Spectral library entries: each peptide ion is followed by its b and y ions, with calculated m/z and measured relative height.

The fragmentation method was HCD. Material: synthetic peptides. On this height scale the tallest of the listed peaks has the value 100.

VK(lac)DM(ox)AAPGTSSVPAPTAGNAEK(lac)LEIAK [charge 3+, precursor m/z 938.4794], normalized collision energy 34
  147.113	34.7 y1
  218.150	17.5 y2
  300.192	16.2 b2
  415.219	14.0 b3
  573.361	12.4 y5
  633.291	15.9 b5
  704.328	100.0 b6
  707.383	57.0 y13^2
  791.428	23.8 y15^2
  973.556	16.3 y8
  1087.599	13.1 y9
  1144.621	25.4 y10
  1215.658	22.8 y11
  1316.706	12.2 y12
  1413.758	47.3 y13
  1581.848	90.5 y15

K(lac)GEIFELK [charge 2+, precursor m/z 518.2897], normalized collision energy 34
  147.113	52.0 y1
  258.145	39.4 b2
  260.197	67.5 y2
  387.187	71.6 b3
  389.239	20.7 y3
  500.271	16.1 b4
  536.308	41.6 y4
  647.340	5.6 b5
  649.392	28.5 y5
  776.383	6.6 b6
  778.435	29.7 y6
  835.456	100.0 y7

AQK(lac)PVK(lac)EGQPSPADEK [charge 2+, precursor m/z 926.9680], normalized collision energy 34
  147.113	12.7 y1
  200.103	34.3 b2
  276.155	16.2 y2
  391.182	13.1 y3
  400.219	91.4 b3
  559.272	63.5 y5
  743.357	95.8 y7
  827.420	21.5 y14^2
  928.437	36.0 y9
  1057.480	27.0 y10
  1257.596	35.8 y11
  1356.664	6.9 y12
  1453.717	100.0 y13
  1653.833	7.9 y14

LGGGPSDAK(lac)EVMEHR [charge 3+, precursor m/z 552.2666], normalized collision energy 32
  171.113	27.0 b2
  175.119	100.0 y1
  228.134	7.7 b3
  286.634	4.2 y4^2
  382.208	1.6 b5
  441.220	3.6 y3
  469.241	0.5 b6
  572.261	15.0 y4
  584.267	3.1 b7
  593.780	9.0 y9^2
  637.296	8.6 y10^2
  655.305	2.7 b8
  671.329	11.7 y5
  685.822	10.4 y11^2
  714.333	3.7 y12^2
  740.840	1.8 b14^2
  742.844	3.9 y13^2
  771.354	14.5 y14^2
  800.372	17.5 y6
  1000.488	8.3 y7
  1071.525	5.4 y8
  1186.552	3.0 y9
  1273.584	1.1 y10

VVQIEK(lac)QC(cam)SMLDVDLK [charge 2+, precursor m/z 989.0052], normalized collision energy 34
  147.113	45.9 y1
  199.144	66.3 b2
  260.197	48.6 y2
  327.203	100.0 b3
  375.224	35.6 y3
  474.292	30.5 y4
  572.787	11.4 b9^2
  589.319	31.7 y5
  702.403	26.1 y6
  920.476	17.9 y8

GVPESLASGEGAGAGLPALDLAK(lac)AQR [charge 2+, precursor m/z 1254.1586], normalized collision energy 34
  175.119	47.2 y1
  303.178	8.8 y2
  374.215	12.3 y3
  470.225	10.3 b5
  574.331	18.0 y4
  645.368	18.2 y5
  758.452	47.1 y6
  873.479	17.6 y7
  986.563	9.5 y8
  1154.653	100.0 y10
  1324.758	29.3 y12
  1452.817	25.6 y14
  1580.875	27.8 y16

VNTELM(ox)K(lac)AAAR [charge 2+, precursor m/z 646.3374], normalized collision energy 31
  175.119	100.0 y1
  214.119	69.3 b2
  246.156	19.6 y2
  315.166	17.8 b3
  317.193	30.4 y3
  368.195	7.0 y6^2
  388.230	36.2 y4
  424.737	2.2 y7^2
  488.244	2.7 b8^2
  489.258	11.3 y8^2
  539.782	3.2 y9^2
  557.293	4.8 b5
  588.346	50.5 y5
  735.382	26.5 y6
  848.466	18.3 y7
  977.508	9.1 y8
  1078.556	10.5 y9

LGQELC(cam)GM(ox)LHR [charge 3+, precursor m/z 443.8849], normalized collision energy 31
  156.593	1.2 y2^2
  171.113	47.9 b2
  175.119	100.0 y1
  213.135	1.9 y3^2
  299.171	16.4 b3
  312.178	52.1 y2
  315.163	9.4 y5^2
  425.262	84.2 y3
  428.214	23.6 b4
  451.720	22.3 y7^2
  516.242	0.9 y8^2
  541.298	7.6 b5
  572.297	5.9 y4
  580.271	2.3 y9^2
  608.782	5.4 y10^2
  629.319	57.1 y5
  905.386	1.0 b8

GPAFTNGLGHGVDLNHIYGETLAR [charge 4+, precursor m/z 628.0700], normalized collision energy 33
  155.081	44.5 b2
  175.119	16.0 y1
  226.119	29.3 b3
  246.156	2.2 y2
  359.240	0.9 y3
  373.187	3.6 b4
  460.288	5.4 y4
  474.235	1.1 b5
  529.927	1.4 b16^3
  530.283	6.7 y9^2
  565.625	3.3 y15^3
  584.632	1.8 y16^3
  587.304	1.8 y10^2
  589.330	3.1 y5
  612.294	1.4 b13^2
  622.327	0.9 y17^3
  641.334	3.1 y18^3
  643.846	4.0 y11^2
  646.352	23.5 y6
  668.836	2.8 b14^2
  679.348	5.0 y19^3
  701.360	3.2 y12^2
  713.031	14.0 y20^3
  750.894	1.8 y13^2
  762.054	10.4 y21^3
  779.405	13.8 y14^2
  785.733	5.1 y22^3
  809.415	100.0 y7
  847.934	6.9 y15^2
  876.445	16.3 y16^2
  922.499	28.3 y8
  932.460	1.3 b18^2
  932.987	1.8 y17^2
  961.498	3.7 y18^2
  1009.485	1.3 b11
  1018.519	6.1 y19^2
  1059.558	5.0 y9
  1069.043	3.6 y20^2
  1173.601	3.3 y10
  1286.685	1.2 y11
  1401.712	3.7 y12
  1450.707	1.6 b15
  1557.802	1.8 y14

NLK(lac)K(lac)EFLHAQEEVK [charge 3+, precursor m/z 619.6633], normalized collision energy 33
  147.113	66.8 y1
  228.134	27.3 b2
  246.181	61.2 y2
  352.185	4.2 y6^2
  375.224	9.3 y3
  420.714	31.1 y7^2
  428.250	43.9 b3
  452.742	4.3 b6^2
  504.266	12.3 y4
  550.790	14.3 y9^2
  615.312	25.0 y10^2
  632.325	20.8 y5
  677.362	7.5 b10^2
  703.362	58.8 y6
  715.370	100.0 y11^2
  815.428	85.0 y12^2
  840.421	82.1 y7
  904.477	43.8 b6
  953.505	26.5 y8
  1100.573	26.6 y9
  1229.616	31.0 y10
  1429.732	7.7 y11

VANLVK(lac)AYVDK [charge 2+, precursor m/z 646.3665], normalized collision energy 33
  147.113	100.0 y1
  171.113	80.5 b2
  262.140	39.6 y2
  285.156	97.8 b3
  361.208	17.5 y3
  398.240	22.1 b4
  524.271	23.8 y4
  595.309	33.1 y5
  795.425	35.1 y6
  894.493	15.5 y7

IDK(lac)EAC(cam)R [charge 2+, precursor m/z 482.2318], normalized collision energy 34
  175.119	100.0 y1
  229.118	79.3 b2
  429.234	43.6 b3
  558.277	3.5 b4
  735.345	12.9 y5